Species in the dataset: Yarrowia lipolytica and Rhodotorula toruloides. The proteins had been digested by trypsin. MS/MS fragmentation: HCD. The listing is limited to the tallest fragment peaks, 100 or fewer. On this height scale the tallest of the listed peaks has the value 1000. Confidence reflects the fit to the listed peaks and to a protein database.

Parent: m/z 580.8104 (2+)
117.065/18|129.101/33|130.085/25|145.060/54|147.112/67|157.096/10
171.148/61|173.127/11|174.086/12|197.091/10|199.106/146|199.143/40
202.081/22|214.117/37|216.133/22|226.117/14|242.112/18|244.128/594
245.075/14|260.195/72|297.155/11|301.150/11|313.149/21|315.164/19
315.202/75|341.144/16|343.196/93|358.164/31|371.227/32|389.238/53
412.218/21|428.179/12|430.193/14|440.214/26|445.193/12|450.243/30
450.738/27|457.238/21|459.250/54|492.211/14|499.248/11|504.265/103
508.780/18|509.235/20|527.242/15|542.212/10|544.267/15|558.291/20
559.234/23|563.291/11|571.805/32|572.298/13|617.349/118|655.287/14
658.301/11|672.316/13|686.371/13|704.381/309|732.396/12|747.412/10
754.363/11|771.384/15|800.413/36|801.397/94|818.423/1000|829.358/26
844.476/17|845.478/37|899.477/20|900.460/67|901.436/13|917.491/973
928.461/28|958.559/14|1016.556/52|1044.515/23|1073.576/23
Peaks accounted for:
  117.07 a2
  129.10 y1-H2O
  130.09 y1-NH3
  145.06 b2
  147.11 y1
  157.10 int. GV
  171.15 int. VV-CO
  174.09 int. NS-CO
  199.14 int. VV
  202.08 int. NS
  214.12 int. VN
  216.13 a3
  226.12 b3-H2O
  244.13 b3
  245.08 int. DE
  260.20 y2
  297.16 int. NSL-H2O
  301.15 int. VNS
  315.16 int. NSL
  315.20 a4
  343.20 b4
  371.23 y3-H2O
  389.24 y3
  430.19 int. NSLD
  440.21 b5-NH3
  445.19 int. SLDE
  450.24 y8-H2O 2+
  450.74 y8-NH3 2+
  457.24 b5
  459.25 y8 2+
  504.27 y4
  508.78 y9 2+
  527.24 b6-NH3
  544.27 b6
  571.81 parent-H2O 2+
  572.30 parent-NH3 2+
  617.35 y5
  686.37 y6-H2O
  704.38 y6
  754.36 b8-H2O
  800.41 y7-H2O
  801.40 y7-NH3
  818.42 y7
  899.48 y8-H2O
  900.46 y8-NH3
  917.49 y8
  1016.56 y9
  1073.58 y10
ID: SGVVNSLDELK - confident
PTMs: none
Theoretical neutral mass: 1159.6085 Da
Error: -1.9 ppm
Cleavages seen: 10 of 10
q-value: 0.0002
Species: Rhodotorula toruloides
Stretches of unproven order: none